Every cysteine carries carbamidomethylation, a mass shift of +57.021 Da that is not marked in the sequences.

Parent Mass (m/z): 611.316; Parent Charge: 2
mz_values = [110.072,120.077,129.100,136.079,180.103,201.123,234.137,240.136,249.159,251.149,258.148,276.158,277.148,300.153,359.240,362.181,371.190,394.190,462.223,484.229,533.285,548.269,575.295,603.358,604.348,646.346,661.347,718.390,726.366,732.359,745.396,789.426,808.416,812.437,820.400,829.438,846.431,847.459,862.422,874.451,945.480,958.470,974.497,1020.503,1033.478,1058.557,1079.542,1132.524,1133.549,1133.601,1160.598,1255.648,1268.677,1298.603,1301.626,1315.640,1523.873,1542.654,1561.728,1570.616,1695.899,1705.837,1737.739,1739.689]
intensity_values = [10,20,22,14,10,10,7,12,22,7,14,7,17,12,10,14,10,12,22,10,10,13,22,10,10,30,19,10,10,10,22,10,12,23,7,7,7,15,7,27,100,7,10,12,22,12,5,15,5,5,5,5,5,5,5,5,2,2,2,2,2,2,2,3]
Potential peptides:
  YLAEVALGEEK (confidence 90%)
Mods: none | Formula: C55H88N12O19 | Theoretical neutral mass: 1220.6289 Da | Explained intensity: 43% | Bonds covered: 8 of 10 | Neutral mass: 1220.617 Da
Identified fragments: y2 276.158, y4 462.223, y5 575.295, y6 646.346, y7 745.396, y8 874.451, y9 945.480, y10 1058.557, b2 277.148, y1-H2O 129.100, y2-H2O 258.148, a2 249.159, AEV internal 300.153, AEVA internal 371.190

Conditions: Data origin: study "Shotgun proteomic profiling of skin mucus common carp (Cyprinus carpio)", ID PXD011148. The sample comes from Cyprinus carpio. The study examines how common carp skin mucus proteins change after exposure to the ciliate parasite Ichthyophthirius multifiliis. Fish were exposed by cohabitation with naturally infected gourami, and their skin mucus was sampled at 1 and 9 days post-exposure, alongside non-exposed controls (3 fish per group). Experimental condition: material: skin mucus; treatment: non-exposed control; group: non-exposed control. Enzyme: trypsin. MS instrument: TripleTOF 5600.